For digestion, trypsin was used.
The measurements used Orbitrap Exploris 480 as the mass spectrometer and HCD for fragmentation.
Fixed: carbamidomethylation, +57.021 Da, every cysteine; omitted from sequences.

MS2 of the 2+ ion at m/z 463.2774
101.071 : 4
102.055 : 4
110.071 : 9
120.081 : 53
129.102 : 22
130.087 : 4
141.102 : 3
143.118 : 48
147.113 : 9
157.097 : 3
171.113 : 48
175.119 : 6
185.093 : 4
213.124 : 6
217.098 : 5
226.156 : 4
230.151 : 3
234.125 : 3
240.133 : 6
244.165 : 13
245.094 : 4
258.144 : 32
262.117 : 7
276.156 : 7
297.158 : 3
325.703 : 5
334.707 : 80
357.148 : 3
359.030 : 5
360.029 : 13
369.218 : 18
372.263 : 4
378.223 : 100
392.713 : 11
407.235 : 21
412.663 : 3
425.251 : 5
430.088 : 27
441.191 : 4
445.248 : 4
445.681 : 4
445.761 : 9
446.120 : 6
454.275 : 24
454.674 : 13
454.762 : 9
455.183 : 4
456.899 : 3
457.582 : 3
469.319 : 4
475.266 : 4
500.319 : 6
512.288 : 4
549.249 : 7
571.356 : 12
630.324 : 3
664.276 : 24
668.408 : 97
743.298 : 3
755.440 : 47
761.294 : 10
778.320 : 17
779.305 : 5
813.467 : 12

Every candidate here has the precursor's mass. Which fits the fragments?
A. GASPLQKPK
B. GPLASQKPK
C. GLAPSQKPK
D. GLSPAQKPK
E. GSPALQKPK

The answer is D. A count of matched b and y ions gives 4 for A, 4 for B, 7 for C, 11 for D and 4 for E.

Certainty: very high, 99%
Fragment matches:
- immonium Q, 101.071
- y1-H2O, 129.102
- y1-NH3, 130.087
- a2, 143.118
- y1, 147.113
- int(SP-CO), 157.097
- b2, 171.113
- int(SP), 185.093
- y2-H2O, 226.156
- a3, 230.151
- b3-H2O, 240.133
- y2, 244.165
- b3, 258.144
- int(PAQ), 297.158
- y6++, 334.707
- y7-H2O++, 369.218
- y3, 372.263
- y7++, 378.223
- int(PAQK), 425.251
- p-H2O++, 454.275
- p-NH3++, 454.762
- y4, 500.319
- y5, 571.356
- y6, 668.408
- y7, 755.440